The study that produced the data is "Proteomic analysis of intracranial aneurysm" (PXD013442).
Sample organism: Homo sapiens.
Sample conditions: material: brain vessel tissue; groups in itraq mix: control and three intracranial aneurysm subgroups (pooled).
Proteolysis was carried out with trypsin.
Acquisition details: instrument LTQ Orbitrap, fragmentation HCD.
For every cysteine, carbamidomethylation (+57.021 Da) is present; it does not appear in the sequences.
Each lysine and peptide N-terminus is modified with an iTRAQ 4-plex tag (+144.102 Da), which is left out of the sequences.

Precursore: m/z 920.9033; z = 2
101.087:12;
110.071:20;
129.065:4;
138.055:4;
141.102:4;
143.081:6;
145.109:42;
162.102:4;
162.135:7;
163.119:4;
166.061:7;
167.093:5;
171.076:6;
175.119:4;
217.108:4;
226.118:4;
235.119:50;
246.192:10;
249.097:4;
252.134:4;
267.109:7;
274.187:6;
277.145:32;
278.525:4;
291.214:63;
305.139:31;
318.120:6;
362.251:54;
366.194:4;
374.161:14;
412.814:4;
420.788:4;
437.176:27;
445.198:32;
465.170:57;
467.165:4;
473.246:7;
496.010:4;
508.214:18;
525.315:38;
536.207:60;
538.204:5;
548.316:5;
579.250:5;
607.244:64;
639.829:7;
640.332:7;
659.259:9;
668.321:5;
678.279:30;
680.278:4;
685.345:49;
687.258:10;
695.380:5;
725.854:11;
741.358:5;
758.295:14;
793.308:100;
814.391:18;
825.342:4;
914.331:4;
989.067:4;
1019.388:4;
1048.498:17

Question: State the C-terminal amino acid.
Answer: K = lysine.

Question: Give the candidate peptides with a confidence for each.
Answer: CCAAADPHECYAK
Probability: 99%
Alternatives: -

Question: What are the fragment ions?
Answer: H immonium (110.071) | internal-AA (143.081) | whole tag (145.109) | internal-PH (235.119) | internal-HE-H2O (249.097) | internal-HE (267.109) | y1-NH3 (274.187) | a1 (277.145) | y1 (291.214) | b1 (305.139) | y2 (362.251) | a2 (437.176) | b2 (465.170) | a3 (508.214) | y3 (525.315) | b3 (536.207) | a4 (579.250) | b4 (607.244) | y4-NH3 (668.321) | b5 (678.279) | y4 (685.345) | internal-PHECY (687.258) | internal-PHECYA (758.295) | b6 (793.308) | y5 (814.391) | y7 (1048.498)

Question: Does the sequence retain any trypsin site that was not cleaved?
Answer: None.

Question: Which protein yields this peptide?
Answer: Albumin (ALB, P02768), residues 384 to 396.

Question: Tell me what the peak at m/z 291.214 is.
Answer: m/z 291.214 corresponds to y1, i.e. the last residue (K), charge 1+.

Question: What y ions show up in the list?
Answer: y1, y2, y3, y4, y5 and y7.